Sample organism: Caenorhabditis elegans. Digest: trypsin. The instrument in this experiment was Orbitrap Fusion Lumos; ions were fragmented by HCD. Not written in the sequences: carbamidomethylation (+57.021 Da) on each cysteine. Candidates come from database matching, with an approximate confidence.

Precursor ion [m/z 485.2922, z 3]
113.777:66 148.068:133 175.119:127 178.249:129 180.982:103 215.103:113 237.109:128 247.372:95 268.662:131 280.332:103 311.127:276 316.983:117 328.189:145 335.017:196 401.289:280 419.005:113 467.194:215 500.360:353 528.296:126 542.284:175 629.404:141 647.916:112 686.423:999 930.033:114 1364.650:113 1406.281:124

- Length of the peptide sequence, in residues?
  The peptide has 13 residues.

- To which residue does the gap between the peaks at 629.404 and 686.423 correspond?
  For a gap of 57.019, the match is glycine (G), with residue mass 57.021.

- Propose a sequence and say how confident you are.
  * VDVLDLIGEVLLR (confident, 99%)

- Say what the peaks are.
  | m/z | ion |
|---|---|
| 175.119 | y1 |
| 215.103 | b2 |
| 328.189 | DVL internal |
| 401.289 | y3 |
| 500.360 | y4 |
| 542.284 | b5 |
| 629.404 | y5 |
| 686.423 | y6 |